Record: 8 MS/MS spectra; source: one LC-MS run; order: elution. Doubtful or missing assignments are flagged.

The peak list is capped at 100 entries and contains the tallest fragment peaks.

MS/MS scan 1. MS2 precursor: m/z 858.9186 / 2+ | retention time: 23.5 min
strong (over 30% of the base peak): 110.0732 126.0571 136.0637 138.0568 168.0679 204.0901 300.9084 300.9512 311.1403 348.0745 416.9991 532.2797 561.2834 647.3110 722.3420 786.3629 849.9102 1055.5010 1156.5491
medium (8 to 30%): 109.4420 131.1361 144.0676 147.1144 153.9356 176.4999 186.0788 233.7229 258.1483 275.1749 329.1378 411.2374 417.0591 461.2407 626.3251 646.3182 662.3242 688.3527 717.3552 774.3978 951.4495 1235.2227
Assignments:
  849.9102 prec-H2O(2+)
  647.3110 y12(2+)
  532.2797 y4
  561.2834 b5
  1156.5491 y11
  1055.5010 y10
  311.1403 b3
  110.0732 immonium H
  662.3242 b6
  275.1749 y2
  717.3552 y6
  951.4495 y9-NH3
  147.1144 y1
  258.1483 y2-NH3
Possible sequences:
- VN[Ammonia-loss]NIHTSGHGGQQEQK (prob. 40%)
- VNN[Ammonia-loss]IHTSGHGGQQEQK (prob. 35%)
The site of the modification is ambiguous.

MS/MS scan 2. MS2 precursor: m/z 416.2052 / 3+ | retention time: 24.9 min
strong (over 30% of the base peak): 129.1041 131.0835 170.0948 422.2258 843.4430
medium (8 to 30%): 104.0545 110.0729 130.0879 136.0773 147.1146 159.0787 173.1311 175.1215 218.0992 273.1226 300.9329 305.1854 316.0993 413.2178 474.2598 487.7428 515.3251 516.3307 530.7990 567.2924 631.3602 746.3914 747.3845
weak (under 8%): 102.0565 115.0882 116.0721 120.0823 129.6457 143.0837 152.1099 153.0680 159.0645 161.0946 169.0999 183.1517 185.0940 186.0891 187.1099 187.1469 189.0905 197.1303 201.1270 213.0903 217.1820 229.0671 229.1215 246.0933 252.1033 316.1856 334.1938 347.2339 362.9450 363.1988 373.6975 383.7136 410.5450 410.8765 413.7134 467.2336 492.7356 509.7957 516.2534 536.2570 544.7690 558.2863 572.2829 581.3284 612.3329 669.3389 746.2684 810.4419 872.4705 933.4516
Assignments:
  422.2258 y7(2+)
  131.0835 a2
  843.4430 y7
  159.0787 b2
  746.3914 y6
  218.0992 int. NM-CO
  273.1226 b3
  175.1215 y1
  631.3602 y5
  104.0545 immonium M
  487.7428 y8(2+)
  516.3307 y4
  413.2178 y7-H2O(2+)
  413.7134 y7-NH3(2+)
  186.0891 int. AN
  246.0933 int. NM
  373.6975 y6(2+)
  536.2570 y9-NH3(2+)
  316.1856 y5(2+)
  213.0903 int. PN[Deamidated]
  185.0940 int. PN[Deamidated]-CO
  544.7690 y9(2+)
  152.1099 y2(2+)
Possible sequences:
- SANMPN[Deamidated]DNVKR (prob. 99%)
Calculated monoisotopic mass: 1245.5772 Da
Share of listed intensity explained: 51%
Order not shown by the fragments: S1-A2, N8-V9

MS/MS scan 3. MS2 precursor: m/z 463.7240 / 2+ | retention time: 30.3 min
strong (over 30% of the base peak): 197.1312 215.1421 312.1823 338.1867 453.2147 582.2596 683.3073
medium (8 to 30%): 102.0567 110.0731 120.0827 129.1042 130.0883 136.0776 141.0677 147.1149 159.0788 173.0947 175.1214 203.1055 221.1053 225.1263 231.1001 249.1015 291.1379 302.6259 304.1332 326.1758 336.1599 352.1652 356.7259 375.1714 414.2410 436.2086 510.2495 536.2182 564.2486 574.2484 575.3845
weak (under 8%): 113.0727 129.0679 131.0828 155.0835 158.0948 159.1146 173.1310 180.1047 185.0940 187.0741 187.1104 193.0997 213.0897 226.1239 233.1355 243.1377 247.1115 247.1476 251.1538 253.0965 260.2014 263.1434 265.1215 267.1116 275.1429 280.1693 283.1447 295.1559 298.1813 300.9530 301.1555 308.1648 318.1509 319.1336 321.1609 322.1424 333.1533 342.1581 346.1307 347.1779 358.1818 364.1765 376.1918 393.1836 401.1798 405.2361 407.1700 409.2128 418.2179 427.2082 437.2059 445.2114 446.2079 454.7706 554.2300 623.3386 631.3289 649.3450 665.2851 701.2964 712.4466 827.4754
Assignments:
  338.1867 y2
  683.3073 y5
  215.1421 a2
  453.2147 y3
  582.2596 y4
  175.1214 y1
  136.0776 immonium Y
  102.0567 a1
  225.1263 b2-H2O
  326.1758 b3-H2O
  564.2486 y4-H2O
  243.1377 b2
  342.1581 y5(2+)
  158.0948 y1-NH3
  346.1307 int. TED
  321.1609 y2-NH3
  333.1533 y5-H2O(2+)
Possible sequences:
- ELTEDYR at M+1 (prob. 99%)
Calculated monoisotopic mass: 924.4189 Da
Share of listed intensity explained: 39%
Order not shown by the fragments: E1-L2

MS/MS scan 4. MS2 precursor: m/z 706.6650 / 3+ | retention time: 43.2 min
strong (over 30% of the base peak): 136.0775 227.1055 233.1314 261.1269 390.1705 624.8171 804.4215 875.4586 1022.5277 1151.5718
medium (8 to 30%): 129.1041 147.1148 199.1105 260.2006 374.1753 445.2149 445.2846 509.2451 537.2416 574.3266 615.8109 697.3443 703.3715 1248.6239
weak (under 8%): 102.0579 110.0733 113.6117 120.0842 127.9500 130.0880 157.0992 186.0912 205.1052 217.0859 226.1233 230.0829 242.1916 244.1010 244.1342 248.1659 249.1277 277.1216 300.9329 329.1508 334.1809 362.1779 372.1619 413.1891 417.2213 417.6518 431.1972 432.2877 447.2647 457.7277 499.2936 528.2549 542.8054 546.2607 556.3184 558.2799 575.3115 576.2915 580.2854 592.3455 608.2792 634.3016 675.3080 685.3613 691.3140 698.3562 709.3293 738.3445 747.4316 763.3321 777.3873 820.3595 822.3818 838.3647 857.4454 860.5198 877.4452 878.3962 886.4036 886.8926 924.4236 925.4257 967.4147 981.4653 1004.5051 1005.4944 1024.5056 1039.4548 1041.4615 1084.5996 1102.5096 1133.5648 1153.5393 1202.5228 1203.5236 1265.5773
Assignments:
  136.0775 immonium Y
  129.1041 y1-H2O
  147.1148 y1
  130.0880 y1-NH3
  110.0733 immonium H
  102.0579 immonium E
  1203.5236 y9 isotope
  1202.5228 y9
  120.0842 immonium F
  738.3445 y6
  1039.4548 y8
  244.1342 y2-NH3
  217.0859 b2
  457.7277 b8(2+)
  925.4257 y7 isotope
  924.4236 y7
  886.4036 y14(2+)
  777.3873 b7
Possible sequences:
- TDKEGVFHYDWYGQENK at M+2 (prob. 80%)

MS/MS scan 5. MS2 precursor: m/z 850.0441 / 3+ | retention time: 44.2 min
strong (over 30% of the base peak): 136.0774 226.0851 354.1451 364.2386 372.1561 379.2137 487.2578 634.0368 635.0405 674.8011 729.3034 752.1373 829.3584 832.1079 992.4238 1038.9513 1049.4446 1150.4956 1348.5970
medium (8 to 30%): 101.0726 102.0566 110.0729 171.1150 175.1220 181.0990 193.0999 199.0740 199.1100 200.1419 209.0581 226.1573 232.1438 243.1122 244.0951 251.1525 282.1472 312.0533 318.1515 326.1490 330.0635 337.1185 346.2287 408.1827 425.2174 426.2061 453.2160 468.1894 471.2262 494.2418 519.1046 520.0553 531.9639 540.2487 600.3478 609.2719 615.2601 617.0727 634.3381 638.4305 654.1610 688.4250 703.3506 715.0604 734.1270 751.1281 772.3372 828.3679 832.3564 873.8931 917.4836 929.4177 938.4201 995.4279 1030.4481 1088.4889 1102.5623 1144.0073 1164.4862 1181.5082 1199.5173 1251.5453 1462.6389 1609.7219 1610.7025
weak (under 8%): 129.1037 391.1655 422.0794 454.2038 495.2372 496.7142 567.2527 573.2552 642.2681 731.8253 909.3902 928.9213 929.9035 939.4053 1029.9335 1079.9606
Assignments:
  354.1451 b3-H2O
  829.3584 y7
  1049.4446 y9
  1150.4956 y10
  226.0851 b2-H2O
  372.1561 b3
  379.2137 y3
  1038.9513 y18(2+)
  1348.5970 y12
  136.0774 immonium Y
  992.4238 y8
  674.8011 y12(2+)
  1181.5082 b10-H2O
  494.2418 y4
  101.0726 immonium Q
  243.1122 int. NQ
  772.3372 y6
  609.2719 y5
  1088.4889 y19(2+)
  244.0951 b2
  453.2160 b4-H2O
  1199.5173 b10
  171.1150 int. PT-CO
  1462.6389 y13
  110.0729 immonium H
  1251.5453 y11
  468.1894 int. SDQH
  471.2262 b4
  1144.0073 y20-NH3(2+)
  232.1438 y2
  102.0566 a1
  873.8931 y15(2+)
  199.1100 int. PT
  929.4177 y16-H2O(2+) isotope
  1609.7219 y14
  181.0990 int. PT-H2O
  175.1220 y1
  995.4279 y17(2+)
  540.2487 b5-H2O
  731.8253 y13(2+)
  496.7142 y8(2+)
  928.9213 y16-H2O(2+)
  454.2038 b4-NH3
Possible sequences:
- ENQVSDQHFNPTTGYGYDDFGR at M+1 (prob. 99%)
Calculated monoisotopic mass: 2546.0735 Da
Share of listed intensity explained: 59%
Order not shown by the fragments: E1-N2, D6-Q7

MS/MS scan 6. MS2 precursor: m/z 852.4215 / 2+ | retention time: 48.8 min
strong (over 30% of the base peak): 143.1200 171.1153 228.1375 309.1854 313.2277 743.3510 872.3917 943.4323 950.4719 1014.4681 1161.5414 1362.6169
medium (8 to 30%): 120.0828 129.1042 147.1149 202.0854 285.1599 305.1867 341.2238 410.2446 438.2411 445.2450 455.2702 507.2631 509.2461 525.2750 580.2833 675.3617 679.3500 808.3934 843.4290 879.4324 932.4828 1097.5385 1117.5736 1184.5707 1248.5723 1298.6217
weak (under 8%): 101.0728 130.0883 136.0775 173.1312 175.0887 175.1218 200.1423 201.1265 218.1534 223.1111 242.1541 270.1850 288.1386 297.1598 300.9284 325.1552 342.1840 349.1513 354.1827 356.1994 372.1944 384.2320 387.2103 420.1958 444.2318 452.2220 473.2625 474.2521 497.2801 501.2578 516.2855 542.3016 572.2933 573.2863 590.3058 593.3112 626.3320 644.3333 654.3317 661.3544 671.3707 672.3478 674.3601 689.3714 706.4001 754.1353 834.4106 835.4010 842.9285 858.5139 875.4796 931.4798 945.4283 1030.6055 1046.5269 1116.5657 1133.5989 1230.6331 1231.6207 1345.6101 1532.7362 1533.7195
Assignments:
  228.1375 b3
  1014.4681 y10
  143.1200 a2
  943.4323 y9
  171.1153 b2
  313.2277 a4
  743.3510 y7
  1362.6169 y13
  1161.5414 y11
  950.4719 y10-CH4SO
  872.3917 y8
  1248.5723 y12
  509.2461 y5
  580.2833 y6
  879.4324 y9-CH4SO
  1298.6217 y13-CH4SO
  120.0828 immonium F
  1184.5707 y12-CH4SO
  285.1599 int. GLN
  341.2238 b4
  1097.5385 y11-CH4SO
  305.1867 y3
  147.1149 y1
  679.3500 y7-CH4SO
  808.3934 y8-CH4SO
  129.1042 y1-H2O
  445.2450 y5-CH4SO
  202.0854 int. NS
  455.2702 b5
  525.2750 b6-NH3
  438.2411 b5-NH3
  372.1944 int. GLNS
  516.2855 y6-CH4SO
  542.3016 b6
  136.0775 immonium Y
  452.2220 y4
  672.3478 b7-NH3
  201.1265 y2-NH3
  218.1534 y2
  1532.7362 y15
  130.0883 y1-NH3
  200.1423 a3
  689.3714 b7
  384.2320 int. VGLN
  420.1958 int. NSFA
  270.1850 int. VGL
Possible sequences:
- AVGLNSFAAEYAGM[Oxidation]SAK at M+1 (prob. 99%)
Calculated monoisotopic mass: 1701.8032 Da
Share of listed intensity explained: 71%
Order not shown by the fragments: A1-V2

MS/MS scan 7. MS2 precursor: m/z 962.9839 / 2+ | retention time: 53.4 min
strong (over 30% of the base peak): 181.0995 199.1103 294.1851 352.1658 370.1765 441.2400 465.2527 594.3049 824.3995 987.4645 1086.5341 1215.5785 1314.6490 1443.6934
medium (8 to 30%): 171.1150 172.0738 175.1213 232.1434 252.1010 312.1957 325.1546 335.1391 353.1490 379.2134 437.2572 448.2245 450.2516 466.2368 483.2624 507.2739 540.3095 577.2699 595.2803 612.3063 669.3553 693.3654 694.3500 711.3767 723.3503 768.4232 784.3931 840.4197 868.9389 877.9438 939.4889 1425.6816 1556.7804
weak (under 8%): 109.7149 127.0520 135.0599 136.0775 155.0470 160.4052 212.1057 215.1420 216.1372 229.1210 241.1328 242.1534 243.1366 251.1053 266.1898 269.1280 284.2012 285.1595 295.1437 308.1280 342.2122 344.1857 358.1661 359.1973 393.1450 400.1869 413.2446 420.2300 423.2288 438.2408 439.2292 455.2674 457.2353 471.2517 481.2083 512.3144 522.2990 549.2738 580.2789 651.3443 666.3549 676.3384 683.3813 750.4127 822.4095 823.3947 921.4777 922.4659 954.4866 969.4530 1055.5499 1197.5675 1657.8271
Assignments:
  784.3931 y7
  136.0775 immonium Y
  359.1973 y3
  155.0470 b2-H2O
  393.1450 b4
  1055.5499 y10
Possible sequences:
- DGGYYLSLTAVPEAQPDK at M+1 (prob. 30%)

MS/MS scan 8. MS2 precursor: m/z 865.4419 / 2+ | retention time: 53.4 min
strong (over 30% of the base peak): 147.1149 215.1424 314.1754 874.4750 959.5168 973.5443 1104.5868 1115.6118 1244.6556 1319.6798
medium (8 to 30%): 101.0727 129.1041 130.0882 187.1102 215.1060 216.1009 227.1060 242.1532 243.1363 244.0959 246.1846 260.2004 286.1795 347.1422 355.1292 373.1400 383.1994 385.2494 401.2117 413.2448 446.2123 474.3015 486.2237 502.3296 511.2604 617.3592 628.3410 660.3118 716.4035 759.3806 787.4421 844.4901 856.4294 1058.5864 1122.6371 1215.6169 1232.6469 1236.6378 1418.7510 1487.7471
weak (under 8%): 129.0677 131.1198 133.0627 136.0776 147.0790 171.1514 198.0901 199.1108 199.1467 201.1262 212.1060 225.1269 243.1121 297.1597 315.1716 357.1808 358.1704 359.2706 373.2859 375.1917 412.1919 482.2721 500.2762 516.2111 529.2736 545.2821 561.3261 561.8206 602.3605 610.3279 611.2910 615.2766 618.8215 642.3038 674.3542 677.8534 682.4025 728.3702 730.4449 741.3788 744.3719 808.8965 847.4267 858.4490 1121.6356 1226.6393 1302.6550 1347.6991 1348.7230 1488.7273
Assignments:
  1115.6118 y10
  959.5168 y8
  147.1149 y1
  215.1424 a2
  1244.6556 y11
  243.1363 b2
  260.2004 y2
  373.1400 int. EN[Deamidated]Q
  617.3592 y5
  355.1292 int. EN[Deamidated]Q-H2O
  844.4901 y7
  129.1041 y1-H2O
  1487.7471 y13
  130.0882 y1-NH3
  856.4294 prec-H2O(2+)
  502.3296 y4
  1058.5864 y9
  101.0727 immonium Q
  486.2237 b4
  373.2859 y3
  615.2766 b5
  1226.6393 y11-H2O
  730.4449 y6
  677.8534 y12-H2O(2+)
  225.1269 b2-H2O
  744.3719 y13(2+)
  808.8965 y14(2+)
Possible sequences:
- IEN[Deamidated]QEGVDNIDEILK (prob. 80%)
- IENQ[Deamidated]EGVDNIDEILK (prob. 20%)
The site of the modification is ambiguous.

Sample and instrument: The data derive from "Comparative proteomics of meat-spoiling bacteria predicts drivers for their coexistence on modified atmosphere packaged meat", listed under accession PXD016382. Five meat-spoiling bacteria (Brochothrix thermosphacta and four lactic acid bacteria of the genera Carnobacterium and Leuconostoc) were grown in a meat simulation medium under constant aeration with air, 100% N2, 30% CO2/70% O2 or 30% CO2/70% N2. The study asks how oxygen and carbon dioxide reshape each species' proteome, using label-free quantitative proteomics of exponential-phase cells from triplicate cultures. Sample conditions: material: bacterial cells; medium: meat simulation medium; time: exponential growth phase. Protease for the digest: trypsin. The measurements used Q Exactive HF-X as the mass spectrometer and HCD for fragmentation.